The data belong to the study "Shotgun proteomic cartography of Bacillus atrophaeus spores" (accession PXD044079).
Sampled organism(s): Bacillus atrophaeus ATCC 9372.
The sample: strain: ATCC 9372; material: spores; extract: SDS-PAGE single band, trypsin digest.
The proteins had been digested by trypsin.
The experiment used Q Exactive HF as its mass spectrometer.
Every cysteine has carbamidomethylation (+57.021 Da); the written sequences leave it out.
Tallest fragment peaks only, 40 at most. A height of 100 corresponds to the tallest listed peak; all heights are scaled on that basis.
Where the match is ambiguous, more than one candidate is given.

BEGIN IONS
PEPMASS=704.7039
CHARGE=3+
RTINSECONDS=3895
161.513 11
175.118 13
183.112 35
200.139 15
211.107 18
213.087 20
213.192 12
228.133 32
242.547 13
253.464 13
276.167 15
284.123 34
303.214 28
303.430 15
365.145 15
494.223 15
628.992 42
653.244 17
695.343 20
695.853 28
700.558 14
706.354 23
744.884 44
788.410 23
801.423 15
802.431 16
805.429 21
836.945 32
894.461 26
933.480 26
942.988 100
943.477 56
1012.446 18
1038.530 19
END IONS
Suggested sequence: LNPDAIVTADGEKAADVEKR
Estimated confidence: 90%
Modified residues: none; Intensity explained: 54%; Organism: Bacillus atrophaeus; Precursor neutral mass: 2111.090 Da; Order taken from the database: L1-N2, T8-E18
Matched peaks:
m/z 175.118: y1
m/z 200.139: a2
m/z 211.107: b2-NH3
m/z 213.087: int(PD)
m/z 228.133: b2
m/z 284.123: int(PDA)
m/z 303.214: y2
m/z 494.223: b5-NH3
m/z 628.992: y18^3+
m/z 695.343: y13^2+
m/z 744.884: y14^2+
m/z 801.423: y15^2+
m/z 836.945: y16^2+
m/z 894.461: y17^2+
m/z 942.988: y18^2+